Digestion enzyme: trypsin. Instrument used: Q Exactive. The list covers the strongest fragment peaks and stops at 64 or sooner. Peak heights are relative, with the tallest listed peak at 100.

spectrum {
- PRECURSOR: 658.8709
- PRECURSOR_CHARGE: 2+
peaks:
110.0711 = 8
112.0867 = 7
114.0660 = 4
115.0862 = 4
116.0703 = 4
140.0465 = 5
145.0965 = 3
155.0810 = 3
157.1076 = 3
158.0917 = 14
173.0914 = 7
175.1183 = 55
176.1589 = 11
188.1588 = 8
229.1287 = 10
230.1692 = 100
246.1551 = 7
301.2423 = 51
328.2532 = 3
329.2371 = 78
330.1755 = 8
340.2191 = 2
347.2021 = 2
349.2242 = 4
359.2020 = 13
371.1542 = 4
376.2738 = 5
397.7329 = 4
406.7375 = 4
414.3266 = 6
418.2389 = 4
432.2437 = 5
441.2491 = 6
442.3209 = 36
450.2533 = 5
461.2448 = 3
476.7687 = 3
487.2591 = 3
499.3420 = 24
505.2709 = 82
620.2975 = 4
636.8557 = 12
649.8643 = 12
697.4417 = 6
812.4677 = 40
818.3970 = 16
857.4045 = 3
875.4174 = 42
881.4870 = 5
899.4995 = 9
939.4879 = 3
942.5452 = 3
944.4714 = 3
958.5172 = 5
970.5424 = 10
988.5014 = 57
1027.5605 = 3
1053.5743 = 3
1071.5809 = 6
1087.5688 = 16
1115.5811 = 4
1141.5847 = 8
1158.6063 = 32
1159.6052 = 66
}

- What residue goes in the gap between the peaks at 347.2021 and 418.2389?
  That is a gap of 71.0368, so it matches alanine (A) (residue mass 71.0371).

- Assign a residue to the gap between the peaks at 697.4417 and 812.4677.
  Observed difference: 115.0260. Matching residue: aspartate (D). Residue mass: 115.0269.

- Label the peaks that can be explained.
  {"175.1183": "y1", "246.1551": "y2", "347.2021": "y3", "418.2389": "y4", "505.2709": "y5", "620.2975": "y6", "818.3970": "y8", "875.4174": "y9", "988.5014": "y10", "329.2371": "b1", "442.3209": "b2", "499.3420": "b3", "697.4417": "b5", "812.4677": "b6", "899.4995": "b7", "970.5424": "b8", "1071.5809": "b9", "157.1076": "y1-H2O", "158.0917": "y1-NH3", "229.1287": "y2-NH3", "330.1755": "y3-NH3", "487.2591": "y5-H2O", "857.4045": "y9-H2O", "881.4870": "b7-H2O", "1053.5743": "b9-H2O", "301.2423": "a1", "414.3266": "a2", "942.5452": "a8", "649.8643": "prec-H2O^2+", "145.0965": "int. AT-CO", "155.0810": "int. GP", "173.0914": "int. AT", "371.1542": "int. GPTD", "112.0867": "imm(R-NH3)", "230.1692": "whole tag"}

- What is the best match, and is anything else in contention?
  [+229.1629]-VLGPTDSATAR (0.99)